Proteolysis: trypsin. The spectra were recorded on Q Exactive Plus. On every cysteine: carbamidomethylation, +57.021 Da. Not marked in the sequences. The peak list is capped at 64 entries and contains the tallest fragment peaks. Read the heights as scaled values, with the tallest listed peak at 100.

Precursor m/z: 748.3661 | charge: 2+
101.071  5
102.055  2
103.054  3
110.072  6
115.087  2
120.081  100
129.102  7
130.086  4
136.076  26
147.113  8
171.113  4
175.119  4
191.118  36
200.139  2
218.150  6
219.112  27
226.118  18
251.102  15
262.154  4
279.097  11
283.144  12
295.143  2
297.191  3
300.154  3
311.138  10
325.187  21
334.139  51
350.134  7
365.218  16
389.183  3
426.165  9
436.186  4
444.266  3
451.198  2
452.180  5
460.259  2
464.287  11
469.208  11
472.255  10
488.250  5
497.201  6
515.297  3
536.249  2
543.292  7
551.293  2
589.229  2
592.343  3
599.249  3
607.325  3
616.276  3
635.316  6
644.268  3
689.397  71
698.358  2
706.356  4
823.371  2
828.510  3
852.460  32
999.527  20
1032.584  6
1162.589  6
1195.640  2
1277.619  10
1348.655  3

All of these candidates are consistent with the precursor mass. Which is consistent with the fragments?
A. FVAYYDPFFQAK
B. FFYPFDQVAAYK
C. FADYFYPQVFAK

FADYFYPQVFAK, listed as C.

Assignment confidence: near certain, 99%
Peak annotations:
- 147.113: y1
- 218.150: y2
- 365.218: y3
- 464.287: y4
- 592.343: y5
- 689.397: y6
- 852.460: y7
- 999.527: y8
- 1162.589: y9
- 1277.619: y10
- 1348.655: y11
- 219.112: b2
- 334.139: b3
- 497.201: b4
- 644.268: b5
- 129.102: y1-H2O
- 130.086: y1-NH3
- 200.139: y2-H2O
- 191.118: a2
- 469.208: a4
- 616.276: a5
- 226.118: int PQ
- 251.102: int DY-CO
- 279.097: int DY
- 283.144: int YF-CO
- 311.138: int YF
- 325.187: int PQV
- 350.134: int ADY
- 389.183: int YPQ
- 426.165: int DYF
- 472.255: int PQVF
- 488.250: int YPQV
- 536.249: int FYPQ
- 543.292: int PQVFA
- 589.229: int DYFY
- 101.071: Imm-Q
- 120.081: Imm-F
- 136.076: Imm-Y